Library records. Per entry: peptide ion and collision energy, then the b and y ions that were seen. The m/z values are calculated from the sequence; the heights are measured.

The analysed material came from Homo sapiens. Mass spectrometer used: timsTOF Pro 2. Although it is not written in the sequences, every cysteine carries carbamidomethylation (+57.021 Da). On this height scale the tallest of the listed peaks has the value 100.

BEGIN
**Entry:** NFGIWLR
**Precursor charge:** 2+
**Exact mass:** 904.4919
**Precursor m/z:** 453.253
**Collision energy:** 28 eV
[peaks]
262.119,"10" (b2)
288.203,"14" (y2)
319.140,"8" (b3)
474.282,"43" (y3)
587.366,"17" (y4)
644.388,"100" (y5)
791.456,"16" (y6)
END

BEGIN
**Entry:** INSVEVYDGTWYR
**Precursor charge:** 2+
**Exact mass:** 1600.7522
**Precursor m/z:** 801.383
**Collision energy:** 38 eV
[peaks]
315.166,"77" (b3)
338.182,"100" (y2)
414.235,"80" (b4)
524.262,"72" (y3)
543.277,"71" (b5)
625.309,"86" (y4)
642.346,"79" (b6)
682.331,"70" (y5)
797.358,"63" (y6)
805.409,"48" (b7)
920.436,"73" (b8)
960.421,"64" (y7)
1059.489,"28" (y8)
1188.532,"63" (y9)
1287.600,"42" (y10)
1374.632,"65" (y11)
END

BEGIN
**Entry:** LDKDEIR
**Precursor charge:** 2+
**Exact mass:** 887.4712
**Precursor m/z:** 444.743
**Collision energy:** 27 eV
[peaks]
229.118,"68" (b2)
288.203,"11" (y2)
357.213,"61" (b3)
417.246,"84" (y3)
472.240,"72" (b4)
532.273,"100" (y4)
601.283,"44" (b5)
660.367,"83" (y5)
714.367,"43" (b6)
775.394,"75" (y6)
END

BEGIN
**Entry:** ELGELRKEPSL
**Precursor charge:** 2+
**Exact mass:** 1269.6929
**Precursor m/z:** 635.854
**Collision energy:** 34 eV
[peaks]
316.187,"100" (y3)
429.198,"68" (b4)
698.383,"54" (b6)
729.425,"95" (y6)
826.478,"56" (b7)
842.509,"28" (y7)
955.521,"41" (b8)
1028.573,"47" (y9)
END

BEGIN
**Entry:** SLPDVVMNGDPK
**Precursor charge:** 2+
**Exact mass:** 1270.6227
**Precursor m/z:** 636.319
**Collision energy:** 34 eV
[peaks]
244.166,"44" (y2)
530.257,"52" (y5)
611.340,"63" (b6)
661.297,"100" (y6)
760.366,"67" (y7)
859.434,"67" (y8)
974.461,"33" (y9)
1071.514,"60" (y10)
1125.525,"43" (b11)
END